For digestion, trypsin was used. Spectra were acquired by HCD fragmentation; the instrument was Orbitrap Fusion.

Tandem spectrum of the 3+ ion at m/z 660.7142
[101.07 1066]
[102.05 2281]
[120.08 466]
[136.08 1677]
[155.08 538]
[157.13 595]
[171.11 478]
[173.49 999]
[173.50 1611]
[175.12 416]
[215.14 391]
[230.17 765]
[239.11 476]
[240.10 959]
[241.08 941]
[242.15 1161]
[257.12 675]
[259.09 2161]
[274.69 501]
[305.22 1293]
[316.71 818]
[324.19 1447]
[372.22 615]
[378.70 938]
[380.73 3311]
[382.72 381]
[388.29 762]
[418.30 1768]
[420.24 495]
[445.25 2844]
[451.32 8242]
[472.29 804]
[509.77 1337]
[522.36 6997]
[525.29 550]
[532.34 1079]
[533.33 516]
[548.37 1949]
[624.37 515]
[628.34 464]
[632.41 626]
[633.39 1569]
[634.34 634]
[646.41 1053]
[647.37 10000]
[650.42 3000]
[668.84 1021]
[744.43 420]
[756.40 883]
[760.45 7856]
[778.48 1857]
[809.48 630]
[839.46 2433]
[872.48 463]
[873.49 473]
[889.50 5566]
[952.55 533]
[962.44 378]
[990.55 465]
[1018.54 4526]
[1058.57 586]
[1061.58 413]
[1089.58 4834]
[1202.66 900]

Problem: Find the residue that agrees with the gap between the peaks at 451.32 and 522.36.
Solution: A difference of 71.04 is observed; it matches alanine (A), residue mass 71.04.

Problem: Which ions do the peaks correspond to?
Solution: 101.07 (imm Q), 102.05 (imm E), 241.08 (int(EE-H2O)), 242.15 (int(LQ)), 257.12 (int(QQ)), 259.09 (int(EE)), 305.22 (intact tag), 418.30 (b1), 451.32 (y1), 522.36 (y2), 532.34 (b2), 632.41 (y3-H2O), 633.39 (y3-NH3), 647.37 (b3), 650.42 (y3), 760.45 (b4), 778.48 (y4), 889.50 (b5), 990.55 (a6), 1018.54 (b6), 1061.58 (a7), 1089.58 (b7), 1202.66 (b8)

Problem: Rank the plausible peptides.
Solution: {"(+304.21)-LNDLEEALQQAK(+304.21)": "99%"}